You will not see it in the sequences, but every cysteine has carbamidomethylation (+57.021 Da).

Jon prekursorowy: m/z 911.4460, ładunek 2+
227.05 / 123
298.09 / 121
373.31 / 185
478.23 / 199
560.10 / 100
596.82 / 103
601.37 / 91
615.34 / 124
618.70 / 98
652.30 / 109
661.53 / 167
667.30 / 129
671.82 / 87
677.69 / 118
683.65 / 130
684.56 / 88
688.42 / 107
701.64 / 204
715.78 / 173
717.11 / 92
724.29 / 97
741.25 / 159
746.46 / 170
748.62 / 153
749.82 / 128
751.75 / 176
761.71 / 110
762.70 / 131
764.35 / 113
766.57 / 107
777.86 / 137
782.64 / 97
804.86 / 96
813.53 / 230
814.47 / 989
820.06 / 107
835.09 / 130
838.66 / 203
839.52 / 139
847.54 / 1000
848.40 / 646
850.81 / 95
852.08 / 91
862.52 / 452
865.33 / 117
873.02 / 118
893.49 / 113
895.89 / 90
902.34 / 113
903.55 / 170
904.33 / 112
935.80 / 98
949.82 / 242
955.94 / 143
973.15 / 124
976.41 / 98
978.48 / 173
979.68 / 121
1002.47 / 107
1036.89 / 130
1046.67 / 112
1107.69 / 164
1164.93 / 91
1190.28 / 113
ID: GAPEGTTTEISYEITPR
Probability correct: 0.50
Competing matches: other (0.50)
Neutral mass: 1820.877 Da
Labelled peaks:
373.31,y3
615.34,y5
865.33,y7
978.48,y8
1107.69,y9
847.54,y15^2

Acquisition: The biological source of the sample is Homo sapiens. Sample conditions: strain: HEK293 Flp-In T-REx; material: centrosome-nucleus complexes; extract: streptavidin pull-down (BioID). Protease: trypsin. Run on Orbitrap Fusion, fragmented with CID. The fragment scans are low resolution (about ±0.5 m/z).